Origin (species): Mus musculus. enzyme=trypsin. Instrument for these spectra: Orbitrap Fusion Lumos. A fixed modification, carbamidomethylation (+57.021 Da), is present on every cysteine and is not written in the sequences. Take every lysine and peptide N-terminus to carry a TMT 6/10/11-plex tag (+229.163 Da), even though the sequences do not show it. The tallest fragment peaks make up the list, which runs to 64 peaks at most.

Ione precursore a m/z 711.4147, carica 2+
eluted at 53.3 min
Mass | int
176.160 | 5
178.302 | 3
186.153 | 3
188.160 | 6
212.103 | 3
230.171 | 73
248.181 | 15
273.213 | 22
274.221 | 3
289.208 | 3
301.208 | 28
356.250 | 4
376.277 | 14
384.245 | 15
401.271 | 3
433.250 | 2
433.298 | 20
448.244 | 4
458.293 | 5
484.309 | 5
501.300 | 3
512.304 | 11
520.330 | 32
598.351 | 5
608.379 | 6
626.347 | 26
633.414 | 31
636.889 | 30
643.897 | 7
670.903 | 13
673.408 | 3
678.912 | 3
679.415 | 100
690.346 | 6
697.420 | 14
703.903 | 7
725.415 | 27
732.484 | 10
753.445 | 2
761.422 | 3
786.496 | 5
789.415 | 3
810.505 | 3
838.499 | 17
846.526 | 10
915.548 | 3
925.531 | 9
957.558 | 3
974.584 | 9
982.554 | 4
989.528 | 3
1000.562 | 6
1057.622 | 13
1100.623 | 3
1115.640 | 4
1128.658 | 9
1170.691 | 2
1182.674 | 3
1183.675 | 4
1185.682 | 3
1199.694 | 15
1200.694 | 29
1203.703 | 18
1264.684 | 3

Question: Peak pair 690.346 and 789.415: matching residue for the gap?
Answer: It works out to 99.069, which fits valine (V) (residue mass 99.068).

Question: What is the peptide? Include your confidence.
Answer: AM(ox)QNVLSGK (99%)

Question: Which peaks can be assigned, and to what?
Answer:
230.17 whole tag
273.21 a1
301.21 b1
376.28 y1
384.25 b2-CH4SO
433.30 y2
448.24 b2
512.30 b3-CH4SO
520.33 y3
626.35 b4-CH4SO
633.41 y4
679.42 precursor-CH4SO++
690.35 b4
725.42 b5-CH4SO
732.48 y5
761.42 a5
789.42 b5
838.50 b6-CH4SO
846.53 y6
925.53 b7-CH4SO
957.56 y7-NH3
974.58 y7
982.55 b8-CH4SO
989.53 b7
1057.62 y8-CH4SO

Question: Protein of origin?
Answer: NADH dehydrogenase [ubiquinone] 1 alpha subcomplex subunit 2 (Ndufa2, Q9CQ75), residues 90 to 98.

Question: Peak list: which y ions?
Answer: y1, y2, y3, y4, y5, y6 and y7.

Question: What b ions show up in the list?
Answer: b1, b2, b4, b5 and b7.

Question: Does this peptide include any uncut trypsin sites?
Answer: Missed sites: 0.